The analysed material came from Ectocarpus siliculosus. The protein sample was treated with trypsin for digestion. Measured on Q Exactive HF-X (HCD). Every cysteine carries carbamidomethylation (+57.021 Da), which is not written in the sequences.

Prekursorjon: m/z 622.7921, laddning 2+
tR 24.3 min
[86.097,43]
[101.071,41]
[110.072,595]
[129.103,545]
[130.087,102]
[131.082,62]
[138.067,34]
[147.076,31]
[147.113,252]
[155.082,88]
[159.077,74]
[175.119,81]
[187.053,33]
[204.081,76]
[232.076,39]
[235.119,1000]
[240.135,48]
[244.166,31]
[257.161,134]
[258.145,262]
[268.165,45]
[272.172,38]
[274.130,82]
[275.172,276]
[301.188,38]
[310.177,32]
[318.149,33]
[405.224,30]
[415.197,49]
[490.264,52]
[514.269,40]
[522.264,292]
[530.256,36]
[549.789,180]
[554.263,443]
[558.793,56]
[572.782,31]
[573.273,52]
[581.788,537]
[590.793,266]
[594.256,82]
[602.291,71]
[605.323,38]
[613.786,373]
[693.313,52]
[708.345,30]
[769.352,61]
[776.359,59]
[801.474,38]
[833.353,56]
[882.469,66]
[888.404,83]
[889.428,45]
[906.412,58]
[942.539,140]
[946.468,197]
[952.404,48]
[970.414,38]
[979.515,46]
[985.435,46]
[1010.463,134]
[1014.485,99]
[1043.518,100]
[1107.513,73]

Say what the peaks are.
{"y1": 147.113, "y2": 275.172, "y5": 594.256, "y9": 1010.463, "y10": 1107.513, "y10++": 554.263, "b2": 235.119, "b4": 405.224, "b7": 708.345, "b9": 970.414, "y1-H2O": 129.103, "y1-NH3": 130.087, "y2-H2O": 257.161, "y2-NH3": 258.145, "y5-CH4SO": 530.256, "y7-CH4SO": 776.359, "y9-CH4SO": 946.468, "y10-CH4SO": 1043.518, "y10-CH4SO++": 522.264, "b3-H2O": 274.130, "b9-CH4SO": 906.412, "b9-H2O": 952.404, "precursor-CH4SO++": 590.793, "precursor-H2O++": 613.786, "PG internal": 155.082, "PGI internal": 268.165, "GIM(ox) internal": 318.149, "PGIM(ox)V internal": 514.269, "imm L/I": 86.097, "imm Q": 101.071, "imm H": 110.072}

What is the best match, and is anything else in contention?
{"HPGIM(ox)VGM(ox)DQK": "firm"}

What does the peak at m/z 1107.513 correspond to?
m/z 1107.513, ion y10, the last 10 residues (PGIMVGMDQK), charge 1+.

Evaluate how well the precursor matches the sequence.
The m/z calculates to 622.7917, so the error is +0.6 ppm.